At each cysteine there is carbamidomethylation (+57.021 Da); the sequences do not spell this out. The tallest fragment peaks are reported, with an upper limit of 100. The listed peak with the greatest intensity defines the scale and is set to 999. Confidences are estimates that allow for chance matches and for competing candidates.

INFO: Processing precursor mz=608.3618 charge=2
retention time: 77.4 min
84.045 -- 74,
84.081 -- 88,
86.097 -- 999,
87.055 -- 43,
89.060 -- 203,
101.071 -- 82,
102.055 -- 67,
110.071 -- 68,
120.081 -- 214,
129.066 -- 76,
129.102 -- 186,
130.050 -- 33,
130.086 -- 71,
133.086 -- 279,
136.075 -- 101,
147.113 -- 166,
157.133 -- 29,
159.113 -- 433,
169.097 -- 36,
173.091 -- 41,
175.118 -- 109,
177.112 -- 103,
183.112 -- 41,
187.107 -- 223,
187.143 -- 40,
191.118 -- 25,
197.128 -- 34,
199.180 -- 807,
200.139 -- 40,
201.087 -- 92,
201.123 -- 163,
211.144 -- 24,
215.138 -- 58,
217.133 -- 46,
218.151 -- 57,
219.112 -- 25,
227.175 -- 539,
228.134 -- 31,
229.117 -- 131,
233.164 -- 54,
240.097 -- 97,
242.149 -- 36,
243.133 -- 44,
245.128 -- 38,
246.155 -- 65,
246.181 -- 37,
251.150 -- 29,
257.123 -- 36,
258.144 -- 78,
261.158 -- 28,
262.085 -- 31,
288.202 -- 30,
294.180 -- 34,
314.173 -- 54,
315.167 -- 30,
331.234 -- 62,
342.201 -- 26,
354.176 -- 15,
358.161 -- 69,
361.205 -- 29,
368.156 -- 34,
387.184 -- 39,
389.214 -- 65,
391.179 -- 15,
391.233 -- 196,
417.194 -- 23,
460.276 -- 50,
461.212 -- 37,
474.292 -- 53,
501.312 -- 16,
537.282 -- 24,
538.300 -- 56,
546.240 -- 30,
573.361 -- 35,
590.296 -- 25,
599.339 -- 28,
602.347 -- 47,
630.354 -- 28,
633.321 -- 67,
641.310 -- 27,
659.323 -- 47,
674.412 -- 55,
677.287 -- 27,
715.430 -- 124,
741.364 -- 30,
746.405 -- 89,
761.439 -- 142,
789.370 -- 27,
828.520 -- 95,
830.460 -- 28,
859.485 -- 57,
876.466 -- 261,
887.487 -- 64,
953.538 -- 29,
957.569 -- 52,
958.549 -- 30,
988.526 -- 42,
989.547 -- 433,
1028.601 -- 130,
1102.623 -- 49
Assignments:
* 86.10 = imm. L/I
* 199.18 = a2
* 227.18 = b2
* 989.55 = y9
* 876.47 = y8
* 129.10 = y1-H2O
* 147.11 = y1
* 201.12 = y2-NH3
* 761.44 = y7
* 84.08 = imm. K-NH3
* 84.05 = imm. E-H2O
* 130.09 = y1-NH3
* 102.06 = imm. E
* 331.23 = y3
* 215.14 = int(TL)
* 218.15 = y2
* 674.41 = y6
* 314.17 = int(ELA)
* 460.28 = y4
* 243.13 = int(LE)
* 200.14 = y2-H2O
* 187.14 = int(TL-CO)
* 573.36 = y5
* 197.13 = int(TL-H2O)
* 342.20 = int(LLD)
Candidate: LLLDSTLELAK
Confidence in the match: 0.99
Not ruled out: n/a
Formula: C55H98N12O18
Theoretical neutral mass: 1214.7122 Da
Precursor mass error: -2.6 ppm
Share of listed intensity explained: 48%
Observed mass: 1214.709 Da
Residues whose order the peaks leave open: none
Apparently also in the isolation window: DLEIISEELR, charge 2, m/z 608.82; its peaks: y1 175.12, b2 229.12, y2 288.20, b3 358.16, y5 633.32, y6 746.41, y7 859.49, y8 988.53

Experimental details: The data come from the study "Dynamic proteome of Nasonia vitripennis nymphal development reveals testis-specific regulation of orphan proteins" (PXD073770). The sample material stems from Nasonia vitripennis. Protease: trypsin. MS used: Q Exactive HF.